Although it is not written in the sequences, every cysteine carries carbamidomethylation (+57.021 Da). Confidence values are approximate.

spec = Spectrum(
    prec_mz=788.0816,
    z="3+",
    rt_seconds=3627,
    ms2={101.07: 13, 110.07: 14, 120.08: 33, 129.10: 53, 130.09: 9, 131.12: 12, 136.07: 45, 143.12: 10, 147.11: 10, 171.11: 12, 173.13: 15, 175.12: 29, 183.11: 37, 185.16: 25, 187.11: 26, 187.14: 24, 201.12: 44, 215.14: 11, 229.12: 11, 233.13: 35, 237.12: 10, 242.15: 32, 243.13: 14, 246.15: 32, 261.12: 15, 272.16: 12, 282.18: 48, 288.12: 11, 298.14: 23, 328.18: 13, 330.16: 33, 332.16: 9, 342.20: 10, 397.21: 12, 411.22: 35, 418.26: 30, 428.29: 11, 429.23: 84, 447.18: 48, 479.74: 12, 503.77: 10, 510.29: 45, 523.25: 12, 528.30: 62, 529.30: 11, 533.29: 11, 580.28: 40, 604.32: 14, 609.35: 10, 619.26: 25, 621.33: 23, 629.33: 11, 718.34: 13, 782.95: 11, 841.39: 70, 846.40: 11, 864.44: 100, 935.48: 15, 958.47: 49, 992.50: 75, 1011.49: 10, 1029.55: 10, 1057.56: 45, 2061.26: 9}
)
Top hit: LQTDKSVDAVVTLGAPYADTAVK, probability 0.99
Modifications: none
Chemical formula: C104H172N26O36
Monoisotopic mass: 2361.2428 Da
Precursor error: -8.4 ppm
Bonds covered: 11 of 22
Taxon: Streptomyces coelicolor
Order not shown by the fragments: L1-Q2, T3-A9, V11-T12, P16-Y17, T20-V22
Peak identities:
* 147.11 = y(1)
* 418.26 = y(4)
* 533.29 = y(5)
* 604.32 = y(6)
* 864.44 = y(8)
* 935.48 = y(9)
* 992.50 = y(10)
* 242.15 = b(2)
* 958.47 = b(9)
* 479.74 = b(9)++
* 1057.56 = b(10)
* 629.33 = b(12)++
* 129.10 = y(1)-H2O
* 130.09 = y(1)-NH3
* 201.12 = y(4)-NH3++
* 1029.55 = a(10)
* 272.16 = int TLG
* 288.12 = int ADT
* 332.16 = int APY
* 447.18 = int PYAD
* 619.26 = int PYADTA
* 101.07 = Imm-Q
* 136.07 = Imm-Y

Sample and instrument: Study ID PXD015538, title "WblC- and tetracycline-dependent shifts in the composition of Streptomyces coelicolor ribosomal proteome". The specimen is from Streptomyces coelicolor A3(2). Conditions of this sample: strain: A3(2); material: 70S ribosome fraction; genotype: wild type; treatment: untreated. Enzyme used for proteolysis: trypsin. Spectra from Q Exactive, fragmentation method HCD.